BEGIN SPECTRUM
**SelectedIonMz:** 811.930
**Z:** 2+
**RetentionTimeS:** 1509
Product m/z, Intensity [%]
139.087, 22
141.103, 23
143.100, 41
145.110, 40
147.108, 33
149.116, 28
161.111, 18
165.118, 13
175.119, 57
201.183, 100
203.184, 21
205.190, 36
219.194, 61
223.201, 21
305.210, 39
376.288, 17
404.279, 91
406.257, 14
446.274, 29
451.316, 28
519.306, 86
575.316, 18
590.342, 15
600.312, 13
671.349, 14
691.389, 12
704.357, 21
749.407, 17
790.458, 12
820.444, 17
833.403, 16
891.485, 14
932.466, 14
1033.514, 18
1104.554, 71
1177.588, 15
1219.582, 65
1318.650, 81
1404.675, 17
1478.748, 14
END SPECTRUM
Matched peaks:
404.279,b1
519.306,b2
1104.554,y10
1219.582,y11
175.119,y1
305.210,intact tag
446.274,y4
704.357,y6
575.316,y5
1033.514,y9
376.288,a1
833.403,y7
1177.588,b8
590.342,b3
932.466,y8
691.389,b4
790.458,b5
Plausible peptides:
#1 [iTRAQ8plex]-VDATVEEEIASR | 0.99
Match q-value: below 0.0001
Protein's organism: Acanthochromis polyacanthus
Observed mass: 1621.845 Da
Residues whose order the peaks leave open: I9-S11

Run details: Organism of origin: Acanthochromis polyacanthus. Recorded for this sample: material: whole brain; time: juvenile, 5 weeks old; extract: protein, tryptic peptides, SCX fractionated; mixed channels: control and elevated CO2 (short-term, long-term, inter-generational) for sensitive and tolerant parental phenotypes. Protein digestion was performed with trypsin. Measured on Q Exactive HF.